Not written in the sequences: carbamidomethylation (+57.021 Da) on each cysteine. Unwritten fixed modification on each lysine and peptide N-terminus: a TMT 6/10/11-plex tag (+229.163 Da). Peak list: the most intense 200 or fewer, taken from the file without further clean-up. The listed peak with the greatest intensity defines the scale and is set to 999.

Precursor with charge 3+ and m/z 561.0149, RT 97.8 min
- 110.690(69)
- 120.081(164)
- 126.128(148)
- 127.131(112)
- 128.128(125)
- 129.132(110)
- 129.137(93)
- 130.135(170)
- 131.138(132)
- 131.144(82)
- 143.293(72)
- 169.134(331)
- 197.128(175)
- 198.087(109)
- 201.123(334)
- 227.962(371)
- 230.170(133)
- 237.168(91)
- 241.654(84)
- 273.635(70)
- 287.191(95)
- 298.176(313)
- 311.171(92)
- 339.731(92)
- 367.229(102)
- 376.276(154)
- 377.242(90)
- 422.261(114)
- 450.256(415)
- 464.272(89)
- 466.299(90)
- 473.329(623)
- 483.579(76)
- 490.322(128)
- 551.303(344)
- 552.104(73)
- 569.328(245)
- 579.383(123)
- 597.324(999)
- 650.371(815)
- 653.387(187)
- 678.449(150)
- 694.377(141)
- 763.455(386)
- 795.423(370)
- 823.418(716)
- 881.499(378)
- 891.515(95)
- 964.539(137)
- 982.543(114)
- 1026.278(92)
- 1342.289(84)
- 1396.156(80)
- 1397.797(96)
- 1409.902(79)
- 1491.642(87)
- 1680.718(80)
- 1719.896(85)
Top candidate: FLYLDTLLPK 0.99
Precursor error: -2.3 ppm
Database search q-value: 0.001
Organism: Drosophila melanogaster
Labelled peaks:
473.329	y2
881.499	b5
653.387	b3
130.135	tag reporter
120.081	immonium F
376.276	y1
126.128	tag reporter
964.539	b6-H2O
230.170	cleaved tag
131.138	tag reporter
490.322	b2
128.128	tag reporter
982.543	b6
127.131	tag reporter
129.132	tag reporter
129.137	tag reporter
237.168	y2++
377.242	b1
131.144	tag reporter

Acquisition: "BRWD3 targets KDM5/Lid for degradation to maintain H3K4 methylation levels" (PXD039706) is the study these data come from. The sample was prepared from Drosophila melanogaster. Sample conditions: material: embryos; time: 18-24 h after egg laying; extract: anti-HA immunoprecipitation; mixed conditions: BRWD3-HA IP and Oregon-R control IP, 3 replicates each. The enzyme used for digestion was trypsin. The spectra come from Orbitrap Fusion, and fragmentation was by HCD.